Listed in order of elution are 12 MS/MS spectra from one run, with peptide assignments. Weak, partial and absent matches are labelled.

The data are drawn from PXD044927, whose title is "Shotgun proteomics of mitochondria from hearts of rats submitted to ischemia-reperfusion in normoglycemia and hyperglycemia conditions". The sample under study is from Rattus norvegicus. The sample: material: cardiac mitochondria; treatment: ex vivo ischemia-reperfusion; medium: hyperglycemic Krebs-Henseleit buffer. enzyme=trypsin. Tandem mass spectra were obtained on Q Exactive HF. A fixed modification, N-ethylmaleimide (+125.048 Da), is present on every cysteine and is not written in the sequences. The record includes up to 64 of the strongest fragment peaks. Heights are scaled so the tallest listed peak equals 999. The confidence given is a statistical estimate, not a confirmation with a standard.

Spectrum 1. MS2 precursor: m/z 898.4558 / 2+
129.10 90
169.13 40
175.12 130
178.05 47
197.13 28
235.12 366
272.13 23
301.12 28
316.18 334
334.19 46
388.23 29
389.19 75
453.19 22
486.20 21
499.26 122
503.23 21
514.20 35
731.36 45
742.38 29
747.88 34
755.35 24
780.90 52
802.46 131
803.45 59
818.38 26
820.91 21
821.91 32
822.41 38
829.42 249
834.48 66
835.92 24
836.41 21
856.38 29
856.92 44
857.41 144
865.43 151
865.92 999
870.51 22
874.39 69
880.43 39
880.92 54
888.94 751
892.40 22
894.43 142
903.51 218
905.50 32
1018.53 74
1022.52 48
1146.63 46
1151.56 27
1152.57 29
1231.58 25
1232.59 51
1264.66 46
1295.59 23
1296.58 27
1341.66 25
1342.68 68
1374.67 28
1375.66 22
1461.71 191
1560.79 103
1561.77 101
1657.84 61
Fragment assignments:
ion	m/z
y1	175.12
y3	388.23
y7	802.46
y8	903.51
y9	1018.53
y10	1146.63
y11	1374.67
y12	1461.71
y12++	731.36
y13	1560.79
y13++	780.90
y14	1657.84
y14++	829.42
b2	235.12
b3	334.19
b7	892.40
y2-NH3	272.13
y14-NH3++	820.91
b3-H2O	316.18
b7-H2O	874.39
precursor-H2O++	888.94
internal PV-CO	169.13
internal PV	197.13
Assignment: HPVSCKDTPGFIVNR isolated at M+1 [near certain, 99%]
Share of listed intensity explained: 51%

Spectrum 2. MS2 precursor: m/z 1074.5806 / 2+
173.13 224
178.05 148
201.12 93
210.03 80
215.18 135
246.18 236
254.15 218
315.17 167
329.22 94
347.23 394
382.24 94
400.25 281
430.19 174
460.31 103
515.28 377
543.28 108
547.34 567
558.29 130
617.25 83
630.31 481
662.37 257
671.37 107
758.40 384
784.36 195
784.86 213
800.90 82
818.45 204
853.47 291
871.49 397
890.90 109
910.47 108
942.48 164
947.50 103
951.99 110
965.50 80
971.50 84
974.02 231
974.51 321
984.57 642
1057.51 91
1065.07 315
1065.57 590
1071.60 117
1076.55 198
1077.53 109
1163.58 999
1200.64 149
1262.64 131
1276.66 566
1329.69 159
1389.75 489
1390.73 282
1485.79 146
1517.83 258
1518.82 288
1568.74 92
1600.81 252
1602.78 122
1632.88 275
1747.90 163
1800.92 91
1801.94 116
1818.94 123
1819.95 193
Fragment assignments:
ion	m/z
y2	246.18
y3	347.23
y4	460.31
y5	547.34
y6	662.37
y8	818.45
y9	947.50
y10	1076.55
y11	1163.58
y12	1276.66
y13	1389.75
y14	1517.83
y15	1632.88
y16	1747.90
y17	1818.94
y18++	974.02
b2	201.12
b3	329.22
b4	400.25
b5	515.28
b6	630.31
b7	758.40
b8	871.49
b9	984.57
b10	1071.60
b11	1200.64
b12	1329.69
b14	1485.79
b15	1600.81
b15++	800.90
b17	1800.92
y18-NH3++	965.50
b4-H2O	382.24
b8-H2O	853.47
b18-H2O++	942.48
a2	173.13
precursor-H2O++	1065.07
precursor-NH3++	1065.57
internal KAD	315.17
internal KADD	430.19
y14 iso1	1518.82
b17 iso1	1801.94
y17 iso1	1819.95
Assignment: SIKADDKLISEEGVDSLTVK isolated at M+1 [near certain, 99%]
Share of listed intensity explained: 80%

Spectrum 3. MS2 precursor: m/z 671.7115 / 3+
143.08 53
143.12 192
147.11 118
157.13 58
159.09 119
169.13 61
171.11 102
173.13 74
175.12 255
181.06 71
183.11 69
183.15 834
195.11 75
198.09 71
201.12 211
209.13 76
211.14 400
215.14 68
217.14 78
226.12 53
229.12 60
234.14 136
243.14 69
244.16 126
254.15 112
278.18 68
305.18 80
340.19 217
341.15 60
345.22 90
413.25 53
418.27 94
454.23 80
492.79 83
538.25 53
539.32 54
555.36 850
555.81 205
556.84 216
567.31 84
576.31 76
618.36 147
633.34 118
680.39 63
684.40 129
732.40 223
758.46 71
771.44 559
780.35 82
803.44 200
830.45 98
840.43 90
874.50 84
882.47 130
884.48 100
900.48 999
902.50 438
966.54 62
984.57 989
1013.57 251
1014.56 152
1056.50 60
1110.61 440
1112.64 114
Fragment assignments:
ion	m/z
y1	175.12
y3	345.22
y5	555.36
y5++	278.18
y6	684.40
y7	771.44
y8	900.48
y9	1013.57
y10	1110.61
y10++	555.81
b2	171.11
b4	413.25
b5	576.31
b6	633.34
b8	803.44
b9	902.50
b11	1112.64
y8-H2O	882.47
a2	143.12
internal PI-CO	183.15
internal PI	211.14
internal GVP	254.15
internal PIE	340.19
Assignment: AVNKYGLGVPIESEPIVAR isolated at M+1 [near certain, 99%]
Share of listed intensity explained: 59%

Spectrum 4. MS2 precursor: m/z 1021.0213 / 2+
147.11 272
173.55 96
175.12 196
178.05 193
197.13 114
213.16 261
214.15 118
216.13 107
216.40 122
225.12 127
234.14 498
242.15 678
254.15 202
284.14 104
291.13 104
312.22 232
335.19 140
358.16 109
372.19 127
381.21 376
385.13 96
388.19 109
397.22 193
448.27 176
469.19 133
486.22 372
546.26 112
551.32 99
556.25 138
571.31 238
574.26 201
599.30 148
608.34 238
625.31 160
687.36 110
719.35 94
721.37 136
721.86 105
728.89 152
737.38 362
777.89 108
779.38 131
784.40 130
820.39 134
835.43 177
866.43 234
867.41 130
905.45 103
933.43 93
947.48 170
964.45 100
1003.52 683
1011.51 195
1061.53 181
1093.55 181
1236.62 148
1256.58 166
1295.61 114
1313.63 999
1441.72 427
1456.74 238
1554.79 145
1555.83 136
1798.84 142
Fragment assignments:
ion	m/z
y1	147.11
y2	234.14
y3	381.21
y5	551.32
y6	608.34
y7	737.38
y8	866.43
y10	1093.55
y12	1313.63
y13	1441.72
y13++	721.37
y15++	835.43
b2	242.15
b4	486.22
b5	599.30
b8	947.48
b9	1061.53
y2-H2O	216.13
b2-NH3	225.12
b4-NH3	469.19
a2	214.15
a5	571.31
precursor-H2O++	1011.51
internal EDL	358.16
Assignment: LQEDLKGYNIEEGGLFSK isolated at M+1 [near certain, 99%]
Share of listed intensity explained: 51%

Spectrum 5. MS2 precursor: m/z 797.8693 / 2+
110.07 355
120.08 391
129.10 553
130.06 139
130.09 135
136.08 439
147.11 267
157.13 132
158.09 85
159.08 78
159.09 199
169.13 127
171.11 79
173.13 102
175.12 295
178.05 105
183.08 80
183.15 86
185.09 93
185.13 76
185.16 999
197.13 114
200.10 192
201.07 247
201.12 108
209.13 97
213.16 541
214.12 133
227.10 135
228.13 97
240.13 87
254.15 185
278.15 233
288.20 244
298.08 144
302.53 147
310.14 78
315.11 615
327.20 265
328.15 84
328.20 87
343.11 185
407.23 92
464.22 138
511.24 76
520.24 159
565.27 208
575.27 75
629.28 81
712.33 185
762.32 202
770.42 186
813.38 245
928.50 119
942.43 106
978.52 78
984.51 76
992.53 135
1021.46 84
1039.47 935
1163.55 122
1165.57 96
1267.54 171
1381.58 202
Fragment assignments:
ion	m/z
y1	147.11
y2	278.15
y4	464.22
y5	565.27
y6	712.33
y7	813.38
y8	942.43
y9	1039.47
y9++	520.24
y10	1267.54
y11	1381.58
b2	213.16
b3	327.20
y1-H2O	129.10
y1-NH3	130.09
y9-H2O	1021.46
a2	185.16
internal VN	214.12
internal PE	227.10
internal PET-H2O	310.14
internal NC-CO	315.11
internal PET	328.15
internal NC	343.11
imm. F	120.08
Assignment: LVNCPETFTADMK isolated at M+1 [near certain, 99%]
Share of listed intensity explained: 56%

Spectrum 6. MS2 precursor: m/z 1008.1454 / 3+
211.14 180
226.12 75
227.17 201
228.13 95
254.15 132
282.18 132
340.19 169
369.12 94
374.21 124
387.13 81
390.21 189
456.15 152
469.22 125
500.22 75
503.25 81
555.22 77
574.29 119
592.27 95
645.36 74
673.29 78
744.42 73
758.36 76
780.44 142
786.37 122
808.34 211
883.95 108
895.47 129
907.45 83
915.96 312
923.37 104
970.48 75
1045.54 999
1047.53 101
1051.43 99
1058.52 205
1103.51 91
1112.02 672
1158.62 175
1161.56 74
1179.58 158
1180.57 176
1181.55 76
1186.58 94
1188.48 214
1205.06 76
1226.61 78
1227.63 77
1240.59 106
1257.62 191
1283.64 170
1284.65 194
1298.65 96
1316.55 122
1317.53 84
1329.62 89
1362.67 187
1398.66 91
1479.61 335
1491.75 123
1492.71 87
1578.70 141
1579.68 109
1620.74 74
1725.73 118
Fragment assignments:
ion	m/z
y3	390.21
y5	592.27
y7	808.34
y8	923.37
y9	1051.43
y10	1188.48
y11	1316.55
y12	1479.61
y13	1578.70
y14	1725.73
y19++	1112.02
y20++	1161.56
y21++	1205.06
y22++	1240.59
b2	227.17
y19-NH3++	1103.51
internal CSA-H2O	369.12
internal CSA	387.13
internal ICSA	500.22
internal PISSLF	645.36
Assignment: IICSASVPISSLFVYQHQDSESDQSR isolated at M+1 [near certain, 99%]
Share of listed intensity explained: 34%

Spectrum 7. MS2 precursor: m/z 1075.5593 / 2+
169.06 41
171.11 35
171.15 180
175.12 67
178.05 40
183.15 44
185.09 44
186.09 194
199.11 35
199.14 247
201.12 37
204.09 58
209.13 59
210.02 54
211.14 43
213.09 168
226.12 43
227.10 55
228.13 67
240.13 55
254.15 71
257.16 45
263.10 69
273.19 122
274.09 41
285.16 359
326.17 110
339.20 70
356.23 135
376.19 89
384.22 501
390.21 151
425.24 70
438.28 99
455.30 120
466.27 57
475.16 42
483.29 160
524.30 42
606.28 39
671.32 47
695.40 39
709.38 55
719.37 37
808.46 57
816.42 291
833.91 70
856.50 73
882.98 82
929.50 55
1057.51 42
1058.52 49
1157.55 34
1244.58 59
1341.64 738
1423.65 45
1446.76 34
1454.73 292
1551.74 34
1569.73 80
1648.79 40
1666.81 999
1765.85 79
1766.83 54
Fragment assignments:
ion	m/z
y1	175.12
y3	390.21
y5	606.28
y6	719.37
y7	816.42
y8	929.50
y9	1157.55
y10	1244.58
y11	1341.64
y11++	671.32
y12	1454.73
y13	1569.73
y14	1666.81
y14++	833.91
y15	1765.85
b2	199.14
b4	384.22
b5	483.29
b8	808.46
y13-H2O	1551.74
y14-H2O	1648.79
b5-NH3	466.27
a2	171.15
a4	356.23
a5	455.30
internal LP-CO	183.15
internal PS	185.09
internal GQ	186.09
internal LP	211.14
internal PD	213.09
internal QV	228.13
internal VGQ	285.16
internal PDL	326.17
internal VPDL	425.24
Assignment: VVGQVPDLPSCLPLTDNTR isolated at M+1 [near certain, 99%]
Share of listed intensity explained: 77%

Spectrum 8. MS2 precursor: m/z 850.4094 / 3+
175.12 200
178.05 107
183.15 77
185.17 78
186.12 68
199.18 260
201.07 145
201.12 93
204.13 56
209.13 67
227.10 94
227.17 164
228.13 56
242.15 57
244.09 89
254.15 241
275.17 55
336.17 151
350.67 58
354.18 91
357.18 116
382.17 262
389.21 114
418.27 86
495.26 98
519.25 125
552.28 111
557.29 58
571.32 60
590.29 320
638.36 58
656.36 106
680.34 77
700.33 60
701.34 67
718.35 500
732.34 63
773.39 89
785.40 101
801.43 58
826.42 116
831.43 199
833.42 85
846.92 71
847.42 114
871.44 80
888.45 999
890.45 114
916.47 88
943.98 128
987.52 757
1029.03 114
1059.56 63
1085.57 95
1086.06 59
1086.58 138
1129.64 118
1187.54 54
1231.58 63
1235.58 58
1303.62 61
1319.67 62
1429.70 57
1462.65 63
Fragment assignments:
ion	m/z
y1	175.12
y4	519.25
y5	590.29
y6	718.35
y7	831.43
y8	888.45
y9	987.52
y10	1086.58
y12	1429.70
b2	227.17
b6	557.29
b7	656.36
b9	890.45
b12	1235.58
y6-H2O	700.33
y6-H2O++	350.67
y8-NH3	871.44
b7-H2O	638.36
a2	199.18
internal IQ	242.15
internal GDA	244.09
internal LGDA	357.18
Assignment: LLGDASVSFTEN[+0.9840]CVVGIQANTER [likely, 80%] or LLGDASVSFTENCVVGIQANTER isolated at M+1 [long shot, 10%]
The extra dalton could be deamidation or an isotope peak.

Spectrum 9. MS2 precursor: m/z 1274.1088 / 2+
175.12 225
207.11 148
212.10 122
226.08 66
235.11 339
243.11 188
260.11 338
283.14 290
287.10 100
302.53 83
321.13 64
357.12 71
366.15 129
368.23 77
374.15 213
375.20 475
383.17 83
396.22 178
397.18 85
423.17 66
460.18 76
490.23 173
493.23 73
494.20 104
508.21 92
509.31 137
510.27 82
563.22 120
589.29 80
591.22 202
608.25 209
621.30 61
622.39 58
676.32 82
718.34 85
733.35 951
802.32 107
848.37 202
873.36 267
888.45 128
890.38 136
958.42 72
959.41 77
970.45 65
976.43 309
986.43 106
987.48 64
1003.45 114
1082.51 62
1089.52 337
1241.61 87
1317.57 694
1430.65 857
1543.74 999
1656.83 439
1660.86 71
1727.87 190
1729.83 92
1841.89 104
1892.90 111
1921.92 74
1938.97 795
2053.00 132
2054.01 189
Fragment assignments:
ion	m/z
y1	175.12
y3	375.20
y4	490.23
y5	589.29
y6	676.32
y7	733.35
y8	848.37
y9	976.43
y10	1089.52
y11	1317.57
y12	1430.65
y13	1543.74
y14	1656.83
y15	1727.87
y16	1841.89
y17	1938.97
y18	2053.00
b2	235.11
b3	366.15
b4	494.20
b5	608.25
b8	890.38
b9	1003.45
y9-H2O	958.42
y9-NH3	959.41
y17-NH3	1921.92
y19-NH3++	1082.51
b5-NH3	591.22
b7-NH3	802.32
b8-NH3	873.36
b9-NH3	986.43
a2	207.11
internal NP	212.10
internal QN	243.11
internal MQ	260.11
internal PNA	283.14
internal MQN	374.15
internal PNAI	396.22
internal NPNA	397.18
internal YMQ	423.17
internal PNAII	509.31
internal PNAIIL	622.39
y18 iso1	2054.01
Assignment: AYMQNPNAIILCIQDGSVDAER isolated at M+1 [near certain, 99%]
Share of listed intensity explained: 86%

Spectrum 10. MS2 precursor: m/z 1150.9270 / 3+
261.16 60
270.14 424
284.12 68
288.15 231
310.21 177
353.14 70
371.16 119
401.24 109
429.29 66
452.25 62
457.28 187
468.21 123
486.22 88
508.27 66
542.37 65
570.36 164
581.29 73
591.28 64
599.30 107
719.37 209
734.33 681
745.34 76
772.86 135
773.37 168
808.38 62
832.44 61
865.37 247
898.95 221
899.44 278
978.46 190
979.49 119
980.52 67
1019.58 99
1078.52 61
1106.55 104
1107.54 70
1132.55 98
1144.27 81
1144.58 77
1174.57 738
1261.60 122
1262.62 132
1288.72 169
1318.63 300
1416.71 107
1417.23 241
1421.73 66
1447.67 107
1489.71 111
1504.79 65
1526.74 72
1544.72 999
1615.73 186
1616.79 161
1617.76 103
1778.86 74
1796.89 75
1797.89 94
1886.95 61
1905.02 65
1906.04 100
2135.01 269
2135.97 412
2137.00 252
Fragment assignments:
ion	m/z
y5	734.33
y6	865.37
y7	978.46
y9	1174.57
y10	1261.60
y11	1318.63
y12	1447.67
y13	1544.72
y13++	772.86
y14++	808.38
y19	2135.01
y25++	1416.71
b3	288.15
b4	401.24
b18	1905.02
b3-H2O	270.14
b6-H2O	599.30
precursor-NH3+++	1144.58
internal LF	261.16
internal PEG	284.12
internal PVL	310.21
internal PEGS	371.16
internal PVLF	457.28
internal PEGSP	468.21
internal PVLFL	570.36
internal PSTAYA	591.28
y13++ iso1	773.37
y10 iso1	1262.62
b18 iso1	1906.04
Assignment: STVLSEPVLFLKPSTAYAPEGSPVLMPAYCR isolated at M+2 [very likely, 90%]
Share of listed intensity explained: 60%

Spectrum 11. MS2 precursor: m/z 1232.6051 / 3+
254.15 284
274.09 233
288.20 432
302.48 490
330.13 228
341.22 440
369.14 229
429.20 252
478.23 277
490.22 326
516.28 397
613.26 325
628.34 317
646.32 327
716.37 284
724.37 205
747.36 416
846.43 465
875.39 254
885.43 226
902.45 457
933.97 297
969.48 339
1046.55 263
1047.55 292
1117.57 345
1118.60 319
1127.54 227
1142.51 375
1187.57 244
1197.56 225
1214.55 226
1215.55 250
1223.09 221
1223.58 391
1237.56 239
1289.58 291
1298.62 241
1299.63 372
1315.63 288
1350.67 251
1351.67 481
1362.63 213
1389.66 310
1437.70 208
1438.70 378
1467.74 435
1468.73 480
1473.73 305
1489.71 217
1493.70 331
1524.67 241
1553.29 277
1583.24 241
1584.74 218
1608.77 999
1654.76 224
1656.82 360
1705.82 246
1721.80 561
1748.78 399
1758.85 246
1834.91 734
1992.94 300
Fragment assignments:
ion	m/z
y5	628.34
y7	969.48
y9	1187.57
y10	1315.63
y14++	885.43
y15++	933.97
y29++	1721.80
b12	1299.63
y10-NH3	1298.62
y13-H2O	1654.76
y28-NH3++	1656.82
Assignment: DHLPPPGEETLILMCGPPPM[+15.9949]IQFACLPNLER isolated at M+1 [toss-up, 40%] or DHLPPPGEETLILM[+15.9949]CGPPPMIQFACLPNLER isolated at M+1 [long shot, 15%] or none of these [toss-up, 45%]
Localization is not certain.

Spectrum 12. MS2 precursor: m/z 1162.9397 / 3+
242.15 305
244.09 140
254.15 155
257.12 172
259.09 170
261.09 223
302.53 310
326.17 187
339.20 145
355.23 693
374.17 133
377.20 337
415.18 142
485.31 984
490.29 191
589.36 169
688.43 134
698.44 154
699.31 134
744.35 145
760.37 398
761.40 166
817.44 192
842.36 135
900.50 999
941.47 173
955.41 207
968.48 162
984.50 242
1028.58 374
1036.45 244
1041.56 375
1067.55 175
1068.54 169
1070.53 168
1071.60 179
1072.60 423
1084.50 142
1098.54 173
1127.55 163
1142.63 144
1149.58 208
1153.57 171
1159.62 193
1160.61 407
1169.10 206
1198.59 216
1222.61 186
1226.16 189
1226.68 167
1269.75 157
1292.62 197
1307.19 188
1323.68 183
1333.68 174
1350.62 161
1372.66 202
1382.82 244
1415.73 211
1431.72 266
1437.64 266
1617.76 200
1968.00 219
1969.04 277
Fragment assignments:
ion	m/z
y3	377.20
y4	490.29
y5	589.36
y6	688.43
y8	900.50
y9	1028.58
y11	1269.75
y12	1382.82
y16	1968.00
y16++	984.50
y19++	1169.10
y21++	1307.19
b3	355.23
b6	744.35
b8	1036.45
y19-NH3++	1160.61
b21-NH3++	1333.68
Assignment: ILQMEEEYIQQLCEDIIQLKPDVVITEK isolated at M+1 [near certain, 98%]
Share of listed intensity explained: 33%